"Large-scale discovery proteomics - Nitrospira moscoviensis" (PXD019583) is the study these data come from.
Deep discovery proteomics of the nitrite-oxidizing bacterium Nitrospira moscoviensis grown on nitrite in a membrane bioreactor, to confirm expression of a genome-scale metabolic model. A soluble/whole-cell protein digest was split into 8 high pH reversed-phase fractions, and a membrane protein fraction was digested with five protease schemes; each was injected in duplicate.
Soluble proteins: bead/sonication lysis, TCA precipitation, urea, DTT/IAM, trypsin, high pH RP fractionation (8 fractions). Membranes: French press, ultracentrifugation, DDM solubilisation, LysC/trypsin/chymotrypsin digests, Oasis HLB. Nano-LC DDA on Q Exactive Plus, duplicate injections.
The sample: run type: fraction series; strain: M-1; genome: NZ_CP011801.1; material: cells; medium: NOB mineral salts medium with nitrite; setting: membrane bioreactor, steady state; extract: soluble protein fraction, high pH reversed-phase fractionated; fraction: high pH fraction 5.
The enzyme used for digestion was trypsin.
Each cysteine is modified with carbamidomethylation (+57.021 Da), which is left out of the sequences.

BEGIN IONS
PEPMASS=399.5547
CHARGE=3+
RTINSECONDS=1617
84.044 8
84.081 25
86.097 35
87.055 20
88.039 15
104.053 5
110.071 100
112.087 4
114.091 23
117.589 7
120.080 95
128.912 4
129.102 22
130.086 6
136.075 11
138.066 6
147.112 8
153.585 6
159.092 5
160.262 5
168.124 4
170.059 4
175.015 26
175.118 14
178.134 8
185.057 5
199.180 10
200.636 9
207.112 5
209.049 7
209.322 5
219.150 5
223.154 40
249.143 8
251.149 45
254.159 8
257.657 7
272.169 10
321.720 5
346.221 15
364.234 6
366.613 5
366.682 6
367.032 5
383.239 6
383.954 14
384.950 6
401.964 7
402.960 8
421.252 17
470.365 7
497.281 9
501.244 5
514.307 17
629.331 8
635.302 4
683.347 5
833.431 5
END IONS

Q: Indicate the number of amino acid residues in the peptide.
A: Peptide length = 10 residues.

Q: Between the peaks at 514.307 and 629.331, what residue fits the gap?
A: They sit 115.024 apart, and that matches aspartate (D) (residue mass 115.027).

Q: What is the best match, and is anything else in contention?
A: HLLGFDNPRK (confidence 99%)

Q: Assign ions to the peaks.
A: 110.071 (imm. H), 120.080 (imm. F), 251.149 (b2), 223.154 (a2), 86.097 (imm. L/I), 84.081 (imm. K-NH3), 129.102 (y1-H2O), 87.055 (imm. N), 514.307 (y4), 421.252 (b4), 88.039 (imm. D), 346.221 (b3-H2O), 497.281 (y4-NH3), 200.636 (y3²⁺), 147.112 (y1), 249.143 (y4-NH3²⁺), 629.331 (y5), 254.159 (int PR), 257.657 (y4²⁺), 130.086 (y1-NH3), 364.234 (b3), 383.239 (y3-NH3), 683.347 (b6), 112.087 (imm. R-NH3)

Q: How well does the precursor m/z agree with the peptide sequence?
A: Calculated m/z: 399.5560; error: -3.3 ppm.

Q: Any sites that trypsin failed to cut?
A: Missed cleavage count: 1; located after R9.